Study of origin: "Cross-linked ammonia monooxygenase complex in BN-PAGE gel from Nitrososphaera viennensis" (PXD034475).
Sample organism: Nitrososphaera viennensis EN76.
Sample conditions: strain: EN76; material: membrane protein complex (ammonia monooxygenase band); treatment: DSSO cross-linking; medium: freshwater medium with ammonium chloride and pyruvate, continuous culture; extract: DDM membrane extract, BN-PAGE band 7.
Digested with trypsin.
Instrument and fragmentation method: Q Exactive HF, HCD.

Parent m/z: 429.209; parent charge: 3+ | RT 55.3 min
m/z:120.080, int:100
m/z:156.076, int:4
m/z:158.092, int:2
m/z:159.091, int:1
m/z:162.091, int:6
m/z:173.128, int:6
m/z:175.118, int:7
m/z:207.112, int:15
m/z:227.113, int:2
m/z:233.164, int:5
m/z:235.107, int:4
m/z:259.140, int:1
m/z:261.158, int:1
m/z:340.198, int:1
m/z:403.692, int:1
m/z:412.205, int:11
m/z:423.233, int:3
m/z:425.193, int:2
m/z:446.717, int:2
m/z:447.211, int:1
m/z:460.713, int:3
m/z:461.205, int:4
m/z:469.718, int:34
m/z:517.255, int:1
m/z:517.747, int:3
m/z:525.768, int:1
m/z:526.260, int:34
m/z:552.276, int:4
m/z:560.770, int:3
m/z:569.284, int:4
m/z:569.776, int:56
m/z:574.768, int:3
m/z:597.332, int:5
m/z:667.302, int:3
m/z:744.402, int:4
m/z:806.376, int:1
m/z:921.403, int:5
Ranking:
* FSLN[Deamidated]RDEFTR [99%]
Mods: deamidation on N4
Elemental formula: C56H84N16O19
Calculated mass: 1284.6099 Da
Bond coverage: 8 of 9
Precursor neutral mass: 1284.605 Da
Fragment assignments: 120.080: Imm-F, 569.776: y9++, 469.718: y7++, 526.260: y8++, 207.112: a2+, 412.205: y6++, 175.118: y1+, 921.403: y7-NH3+, 235.107: b2+, 552.276: y4+, 461.205: y7-NH3++, 667.302: y5+, 560.770: y9-H2O++, 423.233: y3+, 517.747: y8-NH3++, 460.713: y7-H2O++, 158.092: y1-NH3+, 259.140: y2-NH3+, 403.692: y6-NH3++, 517.255: y8-H2O++, 806.376: y6-NH3+